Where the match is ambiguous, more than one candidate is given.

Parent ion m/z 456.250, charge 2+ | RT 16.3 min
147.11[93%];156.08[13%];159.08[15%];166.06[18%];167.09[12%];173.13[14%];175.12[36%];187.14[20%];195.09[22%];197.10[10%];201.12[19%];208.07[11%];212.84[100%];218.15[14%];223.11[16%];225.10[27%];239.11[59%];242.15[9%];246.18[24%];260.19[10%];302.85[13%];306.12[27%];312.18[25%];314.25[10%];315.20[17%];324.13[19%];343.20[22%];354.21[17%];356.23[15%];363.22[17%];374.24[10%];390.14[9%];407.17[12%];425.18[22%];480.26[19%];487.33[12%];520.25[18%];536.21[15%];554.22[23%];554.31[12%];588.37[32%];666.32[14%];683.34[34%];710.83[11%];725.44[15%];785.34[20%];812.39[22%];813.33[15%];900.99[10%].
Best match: GEHTLQVK, 0.99
Elemental formula: C39H66N12O13; Theoretical neutral mass: 910.4872 Da; Cleavages seen: 6 of 7; Protein's organism: Homo sapiens; Residues the ladder does not order: G1-E2
Peak assignments: y1 (147.11), y5 (588.37), b3-H2O (306.12), y2 (246.18), b4 (425.18), internal-TLQ (343.20), b3 (324.13), internal-HTLQ (480.26), b5-H2O (520.25), y6-H2O++ (354.21), y6++ (363.22), a2 (159.08), y3-H2O (356.23), y6 (725.44), b6 (666.32), b4-H2O (407.17), y4 (487.33), y3 (374.24)

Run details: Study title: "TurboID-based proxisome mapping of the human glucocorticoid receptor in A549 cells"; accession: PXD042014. organism=Homo sapiens. Conditions of this sample: strain: A549; material: cells; extract: streptavidin pull-down of biotinylated proteins. Protease: trypsin. Instrument: Q Exactive HF, HCD.